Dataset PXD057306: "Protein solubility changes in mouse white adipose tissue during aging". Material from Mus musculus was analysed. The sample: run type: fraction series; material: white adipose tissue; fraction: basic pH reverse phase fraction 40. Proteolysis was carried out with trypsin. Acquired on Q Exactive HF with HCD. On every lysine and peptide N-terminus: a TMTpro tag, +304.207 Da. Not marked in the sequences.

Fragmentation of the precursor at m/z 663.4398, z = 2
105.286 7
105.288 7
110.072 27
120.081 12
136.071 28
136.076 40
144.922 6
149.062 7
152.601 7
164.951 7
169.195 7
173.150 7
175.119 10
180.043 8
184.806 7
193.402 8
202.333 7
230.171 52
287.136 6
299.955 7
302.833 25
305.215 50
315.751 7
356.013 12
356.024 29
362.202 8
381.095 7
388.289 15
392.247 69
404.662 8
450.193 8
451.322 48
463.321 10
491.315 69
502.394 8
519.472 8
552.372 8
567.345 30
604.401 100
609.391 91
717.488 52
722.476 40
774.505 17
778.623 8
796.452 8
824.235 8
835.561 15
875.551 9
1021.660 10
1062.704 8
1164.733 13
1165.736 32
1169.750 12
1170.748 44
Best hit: SVLIGTK
Conf.: 50%
Next best: SVLLGTK 50%
Measured neutral mass: 1324.865 Da
Identified fragments under the best match: 451.322: y1; 552.372: y2; 609.391: y3; 722.476: y4; 835.561: y5; 392.247: b1; 491.315: b2; 604.401: b3; 717.488: b4; 774.505: b5; 875.551: b6; 463.321: a2; 305.215: intact tag